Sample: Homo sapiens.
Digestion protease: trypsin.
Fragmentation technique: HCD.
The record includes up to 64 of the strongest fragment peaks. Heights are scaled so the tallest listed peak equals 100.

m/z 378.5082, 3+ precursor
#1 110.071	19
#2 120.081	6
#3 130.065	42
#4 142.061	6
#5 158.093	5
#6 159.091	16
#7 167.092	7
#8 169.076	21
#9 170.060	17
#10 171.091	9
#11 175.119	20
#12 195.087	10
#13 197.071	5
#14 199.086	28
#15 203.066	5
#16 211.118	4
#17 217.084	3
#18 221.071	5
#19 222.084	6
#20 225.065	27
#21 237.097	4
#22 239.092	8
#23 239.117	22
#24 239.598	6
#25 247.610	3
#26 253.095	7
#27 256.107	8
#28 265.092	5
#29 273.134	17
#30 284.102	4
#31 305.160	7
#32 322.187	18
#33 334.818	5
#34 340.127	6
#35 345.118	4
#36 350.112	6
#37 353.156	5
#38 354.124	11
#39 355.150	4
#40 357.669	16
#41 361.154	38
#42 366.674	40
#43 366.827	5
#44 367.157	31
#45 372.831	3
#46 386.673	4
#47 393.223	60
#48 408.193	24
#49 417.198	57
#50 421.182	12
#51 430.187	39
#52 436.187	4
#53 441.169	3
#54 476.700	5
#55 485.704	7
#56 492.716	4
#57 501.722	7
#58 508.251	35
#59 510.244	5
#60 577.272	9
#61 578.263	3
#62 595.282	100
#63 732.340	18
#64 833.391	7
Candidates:
  NWTHSDAFR, near certain, 99%
Theoretical neutral mass: 1132.5050 Da
Precursor error: -2.0 ppm
Intensity explained: 53%
Bond coverage: 7 of 8
Precursor neutral mass: 1132.503 Da
Residues the ladder does not order: N1-W2
Identified fragments: [(595.282, "y5"), (393.223, "y3"), (417.198, "y7^2"), (366.674, "y6^2"), (508.251, "y4"), (408.193, "y7-H2O^2"), (175.119, "y1"), (110.071, "H immonium"), (322.187, "y2"), (732.340, "y6"), (273.134, "a2"), (357.669, "y6-H2O^2"), (159.091, "W immonium"), (577.272, "y5-H2O"), (501.722, "y8-NH3^2"), (833.391, "y7"), (305.160, "y2-NH3"), (120.081, "F immonium"), (340.127, "int HSD"), (158.093, "y1-NH3"), (203.066, "int SD"), (284.102, "b2-NH3"), (372.831, "precursor-NH3^3"), (441.169, "int THSD")]